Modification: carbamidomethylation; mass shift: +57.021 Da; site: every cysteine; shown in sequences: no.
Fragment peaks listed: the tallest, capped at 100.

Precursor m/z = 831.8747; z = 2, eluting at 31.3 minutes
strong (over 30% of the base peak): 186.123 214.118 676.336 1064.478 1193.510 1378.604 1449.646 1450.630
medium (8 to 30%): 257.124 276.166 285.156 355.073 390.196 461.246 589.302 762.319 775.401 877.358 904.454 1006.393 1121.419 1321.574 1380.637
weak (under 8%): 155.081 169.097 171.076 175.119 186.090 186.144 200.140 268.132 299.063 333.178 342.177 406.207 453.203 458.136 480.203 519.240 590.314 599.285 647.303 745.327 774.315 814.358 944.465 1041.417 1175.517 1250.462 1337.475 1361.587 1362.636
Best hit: NVAGQECEVSQGQTR
Estimated confidence: confident
Other contenders: none
Formula: C64H107N23O27S
Intensity explained: 70%
Bonds covered: 12 of 14
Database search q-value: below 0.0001
Protein match: Protein SHQ1 homolog (Shq1, G3GS48)
Protein positions: 510-524
Protein's organism: Cricetulus griseus
Neutral mass: 1661.735 Da
Residues the ladder does not order: N1-V2, G12-Q13
Peaks accounted for: y1 at 175.119; a2 at 186.123; b2 at 214.118; internal-AGQ at 257.124; b3-NH3 at 268.132; y2 at 276.166; b3 at 285.156; b4 at 342.177; b5-NH3 at 453.203; y4 at 461.246; y5 at 589.302; b6 at 599.285; y6 at 676.336; y7 at 775.401; y8 at 904.454; y9 at 1064.478; y10-H2O at 1175.517; y10 at 1193.510; y11 at 1321.574; y12-NH3 at 1361.587; y12 at 1378.604; y13 at 1449.646
Likely also present: NVAKPGVTSTSDSEDEDDQEGGEK [z=3] - y3 at 333.178; y4 at 390.196; y5 at 519.240; y6 at 647.303; y8 at 877.358; y9 at 1006.393; y10 at 1121.419; y11 at 1250.462

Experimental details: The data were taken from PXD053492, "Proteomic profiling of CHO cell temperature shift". The sample under study is from Cricetulus griseus. Sample conditions: strain: CHO-K1 (monoclonal antibody producing); material: cells; medium: SFM-II; treatment: 37 °C (no shift). Enzymatic digestion was performed using trypsin. Fragmentation: HCD; instrument: Orbitrap Eclipse.